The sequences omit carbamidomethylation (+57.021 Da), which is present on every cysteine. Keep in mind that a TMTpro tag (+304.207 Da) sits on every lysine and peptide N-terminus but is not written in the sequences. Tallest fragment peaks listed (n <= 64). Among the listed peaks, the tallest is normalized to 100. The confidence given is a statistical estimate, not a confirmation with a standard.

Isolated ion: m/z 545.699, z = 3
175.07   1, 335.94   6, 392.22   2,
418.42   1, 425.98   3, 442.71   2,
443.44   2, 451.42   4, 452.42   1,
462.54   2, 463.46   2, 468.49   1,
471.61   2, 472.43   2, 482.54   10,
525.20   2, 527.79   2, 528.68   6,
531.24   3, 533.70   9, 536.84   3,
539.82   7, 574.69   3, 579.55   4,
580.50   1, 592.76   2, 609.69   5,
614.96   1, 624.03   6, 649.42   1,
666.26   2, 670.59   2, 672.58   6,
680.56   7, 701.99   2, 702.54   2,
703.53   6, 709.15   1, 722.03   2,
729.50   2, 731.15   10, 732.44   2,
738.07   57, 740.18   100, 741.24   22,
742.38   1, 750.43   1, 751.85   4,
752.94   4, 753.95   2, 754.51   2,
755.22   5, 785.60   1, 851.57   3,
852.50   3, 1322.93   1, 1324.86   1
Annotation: y6 at 672.58, y8²⁺ at 609.69, b2²⁺ at 425.98, b3²⁺ at 482.54, b4²⁺ at 531.24, b5²⁺ at 574.69, b6²⁺ at 624.03, b7²⁺ at 680.56, b8²⁺ at 731.15, b8-H2O²⁺ at 722.03, precursor-H2O³⁺ at 539.82
Suggested sequence: LKLPSVLTR - 90%
Mods: only the fixed ones
Formula: C63[13C]14H137N15[15N]4O18
Monoisotopic mass: 1634.0740 Da
From protein: Sodium/potassium/calcium exchanger 1 (Slc24a1, Q91WD8)
Neutral mass: 1634.075 Da
Order not shown by the fragments: none

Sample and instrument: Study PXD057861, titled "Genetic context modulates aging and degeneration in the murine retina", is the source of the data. The sample originates from Mus musculus. Sample conditions: material: retina; mixed conditions: nine mouse strains at 4, 12 and 18 months, both sexes, plus pooled carrier channel. Proteolysis was carried out with trypsin. Acquisition details: instrument Orbitrap Eclipse, fragmentation CID. The fragment scans are low resolution (about ±0.5 m/z).